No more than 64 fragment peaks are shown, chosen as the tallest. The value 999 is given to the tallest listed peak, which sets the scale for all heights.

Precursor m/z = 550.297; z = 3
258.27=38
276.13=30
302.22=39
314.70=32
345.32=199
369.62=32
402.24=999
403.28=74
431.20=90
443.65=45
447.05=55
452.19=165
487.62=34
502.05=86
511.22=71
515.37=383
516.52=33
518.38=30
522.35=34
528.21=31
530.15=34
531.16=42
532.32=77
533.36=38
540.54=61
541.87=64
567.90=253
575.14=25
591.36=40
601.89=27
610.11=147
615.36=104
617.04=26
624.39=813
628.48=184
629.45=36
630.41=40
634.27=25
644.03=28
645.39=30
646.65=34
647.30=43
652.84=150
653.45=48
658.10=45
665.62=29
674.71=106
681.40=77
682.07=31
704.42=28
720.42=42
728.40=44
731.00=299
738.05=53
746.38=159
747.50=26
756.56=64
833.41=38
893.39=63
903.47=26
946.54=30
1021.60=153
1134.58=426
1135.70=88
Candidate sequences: {"GMLEDTVFQLIGGLR": "99%"}
Modified residues: none
Elemental formula: C73H121N19O22S
Calculated monoisotopic mass: 1647.8654 Da
Intensity explained: 80%
Bond coverage: 12 of 14
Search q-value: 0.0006
Protein: Inosine-5'-monophosphate dehydrogenase (guaB, A0A1M6F4A8)
Residues: 421-435
Taxon: Butyrivibrio fibrisolvens
Order not shown by the fragments: G1-M2, D5-T6
Interpreted peaks: 345.32 [y(3)], 402.24 [y(4)], 515.37 [y(5)], 628.48 [y(6)], 314.70 [y(6)(2+)], 756.56 [y(7)], 452.19 [y(8)(2+)], 502.05 [y(9)(2+)], 610.11 [y(11)(2+)], 674.71 [y(12)(2+)], 731.00 [y(13)(2+)], 302.22 [b(3)], 431.20 [b(4)], 647.30 [b(6)], 746.38 [b(7)], 893.39 [b(8)], 1021.60 [b(9)], 1134.58 [b(10)], 567.90 [b(10)(2+)], 624.39 [b(11)(2+)], 652.84 [b(12)(2+)], 681.40 [b(13)(2+)], 738.05 [b(14)(2+)], 528.21 [b(5)-H2O], 728.40 [b(7)-H2O], 615.36 [b(11)-H2O(2+)], 516.52 [y(5) 13C], 629.45 [y(6) 13C], 747.50 [b(7) 13C], 1135.70 [b(10) 13C]

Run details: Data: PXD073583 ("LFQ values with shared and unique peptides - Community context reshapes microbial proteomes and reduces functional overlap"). Sample conditions: medium: YCFA medium. Digest: trypsin. Fragmentation mode: CID. Low-resolution MS/MS; allow 0.5 m/z on fragment masses.